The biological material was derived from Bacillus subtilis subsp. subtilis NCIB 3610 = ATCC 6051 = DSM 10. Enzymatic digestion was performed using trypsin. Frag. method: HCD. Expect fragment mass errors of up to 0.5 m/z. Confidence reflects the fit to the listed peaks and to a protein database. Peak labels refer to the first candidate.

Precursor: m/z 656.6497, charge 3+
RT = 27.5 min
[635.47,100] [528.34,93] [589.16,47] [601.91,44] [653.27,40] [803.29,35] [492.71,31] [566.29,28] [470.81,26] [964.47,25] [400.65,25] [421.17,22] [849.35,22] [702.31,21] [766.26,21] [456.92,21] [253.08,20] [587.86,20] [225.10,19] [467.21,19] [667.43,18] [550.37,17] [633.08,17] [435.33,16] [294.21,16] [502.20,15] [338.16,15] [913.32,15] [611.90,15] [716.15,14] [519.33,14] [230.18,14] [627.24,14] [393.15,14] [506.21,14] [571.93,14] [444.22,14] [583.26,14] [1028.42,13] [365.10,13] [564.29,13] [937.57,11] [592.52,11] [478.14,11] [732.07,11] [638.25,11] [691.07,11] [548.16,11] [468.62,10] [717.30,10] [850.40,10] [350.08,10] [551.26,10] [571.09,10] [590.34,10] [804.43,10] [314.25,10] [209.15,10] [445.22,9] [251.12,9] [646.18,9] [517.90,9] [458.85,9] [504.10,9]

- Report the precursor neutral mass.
  With 1.00728 as the proton mass, (m/z − 1.00728) × 3 = 1966.927 Da.

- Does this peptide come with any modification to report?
  Yes, it carries oxidation on M17.

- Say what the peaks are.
  b6 635.47, b10++ 528.34, b11++ 601.91, y6 653.27, b8 803.29, y5 566.29, b9++ 470.81, y7 766.26, y12++ 667.43, y2 294.21, y8 913.32, b4 393.15, b5 506.21, y10++ 583.26, y9 1028.42, y13++ 732.07, b8 13C 804.43

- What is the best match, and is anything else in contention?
  APSHLEPAHDFISGSQM[+15.9949]K [very high, 99%]